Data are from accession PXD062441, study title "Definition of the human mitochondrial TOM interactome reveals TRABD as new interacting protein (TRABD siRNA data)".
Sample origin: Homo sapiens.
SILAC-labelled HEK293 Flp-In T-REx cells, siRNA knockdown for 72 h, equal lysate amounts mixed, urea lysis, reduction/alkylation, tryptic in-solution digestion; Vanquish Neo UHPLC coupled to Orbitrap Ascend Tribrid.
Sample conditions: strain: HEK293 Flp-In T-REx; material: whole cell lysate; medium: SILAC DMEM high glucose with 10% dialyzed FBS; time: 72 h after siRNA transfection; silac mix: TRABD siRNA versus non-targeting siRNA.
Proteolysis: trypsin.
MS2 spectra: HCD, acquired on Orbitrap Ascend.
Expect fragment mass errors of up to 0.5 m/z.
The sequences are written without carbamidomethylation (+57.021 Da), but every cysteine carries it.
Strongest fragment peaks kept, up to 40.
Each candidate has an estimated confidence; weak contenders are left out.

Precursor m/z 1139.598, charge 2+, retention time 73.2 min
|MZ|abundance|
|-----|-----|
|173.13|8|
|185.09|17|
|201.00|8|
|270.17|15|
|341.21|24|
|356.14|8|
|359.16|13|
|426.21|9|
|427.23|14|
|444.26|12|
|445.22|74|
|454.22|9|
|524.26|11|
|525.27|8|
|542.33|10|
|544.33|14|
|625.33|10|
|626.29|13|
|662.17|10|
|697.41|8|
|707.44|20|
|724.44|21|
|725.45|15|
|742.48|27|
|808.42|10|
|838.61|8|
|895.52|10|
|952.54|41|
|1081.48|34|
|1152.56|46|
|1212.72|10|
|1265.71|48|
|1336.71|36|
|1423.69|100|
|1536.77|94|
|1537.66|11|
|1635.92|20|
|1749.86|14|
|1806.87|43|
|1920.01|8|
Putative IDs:
1. SLSALGNVISALAEGSTYVPYR(+10.01) (0.99)
Modifications: a heavy SILAC label on R22; Formula: C95[13C]6H162N22[15N]4O33; Monoisotopic mass: 2277.1880 Da; Bonds covered: 18 of 21; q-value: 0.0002; From protein: Kinesin-1 heavy chain (KIF5B, P33176); Residues: 257-278; Residues the ladder does not order: S1-L2, S3-A4, P20-Y21
What each peak is: {"185.09": "y1", "445.22": "y3", "544.33": "y4", "707.44": "y5", "808.42": "y6", "895.52": "y7", "952.54": "y8", "1081.48": "y9", "1152.56": "y10", "1265.71": "y11", "1336.71": "y12", "1423.69": "y13", "1536.77": "y14", "1635.92": "y15", "1749.86": "y16", "1806.87": "y17", "1920.01": "y18", "201.00": "b2", "359.16": "b4", "742.48": "b8", "427.23": "y3-H2O", "270.17": "b3-H2O", "341.21": "b4-H2O", "454.22": "b5-H2O", "625.33": "b7-H2O", "626.29": "b7-NH3", "724.44": "b8-H2O", "838.61": "b9-NH3", "173.13": "a2", "444.26": "a5", "1537.66": "y14 isotope"}